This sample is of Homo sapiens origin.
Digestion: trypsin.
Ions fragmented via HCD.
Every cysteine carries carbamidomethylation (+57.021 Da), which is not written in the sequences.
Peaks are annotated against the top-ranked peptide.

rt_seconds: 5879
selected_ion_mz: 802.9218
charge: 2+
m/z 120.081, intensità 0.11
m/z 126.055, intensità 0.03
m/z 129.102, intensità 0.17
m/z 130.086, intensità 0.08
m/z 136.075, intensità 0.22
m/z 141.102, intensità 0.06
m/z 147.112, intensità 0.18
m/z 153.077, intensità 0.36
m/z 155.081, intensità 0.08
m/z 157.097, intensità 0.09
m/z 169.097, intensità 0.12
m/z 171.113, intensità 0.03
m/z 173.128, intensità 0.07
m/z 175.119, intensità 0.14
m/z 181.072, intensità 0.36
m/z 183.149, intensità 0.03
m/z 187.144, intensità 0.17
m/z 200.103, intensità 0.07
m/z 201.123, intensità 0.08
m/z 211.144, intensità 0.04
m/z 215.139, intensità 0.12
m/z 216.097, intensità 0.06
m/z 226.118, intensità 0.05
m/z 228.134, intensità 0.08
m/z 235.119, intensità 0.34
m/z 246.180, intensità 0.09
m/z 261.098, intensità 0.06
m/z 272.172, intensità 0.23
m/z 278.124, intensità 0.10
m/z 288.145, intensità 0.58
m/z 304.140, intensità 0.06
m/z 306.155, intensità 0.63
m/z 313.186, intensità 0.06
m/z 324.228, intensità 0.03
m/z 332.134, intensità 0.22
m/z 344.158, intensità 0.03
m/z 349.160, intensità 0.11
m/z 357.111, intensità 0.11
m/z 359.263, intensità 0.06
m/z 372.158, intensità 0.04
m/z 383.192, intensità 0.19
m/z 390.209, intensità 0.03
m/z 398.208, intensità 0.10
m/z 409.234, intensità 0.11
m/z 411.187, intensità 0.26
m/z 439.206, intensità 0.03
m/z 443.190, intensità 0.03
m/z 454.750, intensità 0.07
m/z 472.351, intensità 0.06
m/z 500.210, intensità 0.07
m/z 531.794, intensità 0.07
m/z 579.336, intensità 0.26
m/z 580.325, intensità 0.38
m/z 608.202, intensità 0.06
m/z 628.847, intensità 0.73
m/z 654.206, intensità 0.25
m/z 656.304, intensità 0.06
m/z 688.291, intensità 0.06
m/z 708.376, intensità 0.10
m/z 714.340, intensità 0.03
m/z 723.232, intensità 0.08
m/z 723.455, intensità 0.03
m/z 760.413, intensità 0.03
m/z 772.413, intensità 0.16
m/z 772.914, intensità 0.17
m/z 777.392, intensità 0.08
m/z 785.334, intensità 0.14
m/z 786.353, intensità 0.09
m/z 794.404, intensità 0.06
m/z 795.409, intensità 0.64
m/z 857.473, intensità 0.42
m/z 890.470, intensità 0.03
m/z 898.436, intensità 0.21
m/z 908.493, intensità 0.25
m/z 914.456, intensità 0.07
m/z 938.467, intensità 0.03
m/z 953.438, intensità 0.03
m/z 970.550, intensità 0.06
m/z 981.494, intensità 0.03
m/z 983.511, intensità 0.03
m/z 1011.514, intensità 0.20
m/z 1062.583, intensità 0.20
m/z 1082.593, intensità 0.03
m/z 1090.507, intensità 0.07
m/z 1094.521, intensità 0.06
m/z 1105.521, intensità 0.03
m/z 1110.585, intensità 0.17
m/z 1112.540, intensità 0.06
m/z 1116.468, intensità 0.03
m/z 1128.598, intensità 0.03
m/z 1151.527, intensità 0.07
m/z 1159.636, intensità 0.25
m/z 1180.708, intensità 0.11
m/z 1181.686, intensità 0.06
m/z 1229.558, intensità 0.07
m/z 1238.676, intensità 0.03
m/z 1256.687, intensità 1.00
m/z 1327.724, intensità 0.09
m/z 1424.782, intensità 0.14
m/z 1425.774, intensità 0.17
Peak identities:
147.112 y(1)
246.180 y(2)
359.263 y(3)
472.351 y(4)
1062.583 y(9)
531.794 y(9)(2+)
1159.636 y(10)
580.325 y(10)(2+)
1256.687 y(11)
628.847 y(11)(2+)
1327.724 y(12)
1424.782 y(13)
181.072 b(1)
278.124 b(2)
349.160 b(3)
129.102 y(1)-H2O
130.086 y(1)-NH3
1238.676 y(11)-H2O
1116.468 b(10)-NH3
1229.558 b(11)-NH3
153.077 a(1)
794.404 precursor-NH3(2+)
656.304 int PPPSNY
688.291 int PPSNYE
136.075 Y immonium
1425.774 y(13) iso1
Match: [+43.0058]-HPAPPPSNYEILVK
Conf.: 0.99
Other contenders: none in contention
Formula: C74H113N19O21 | Monoisotopic mass: 1603.8358 Da | Explained intensity: 37% | Cleavages seen: 9 of 13 | Organism: Homo sapiens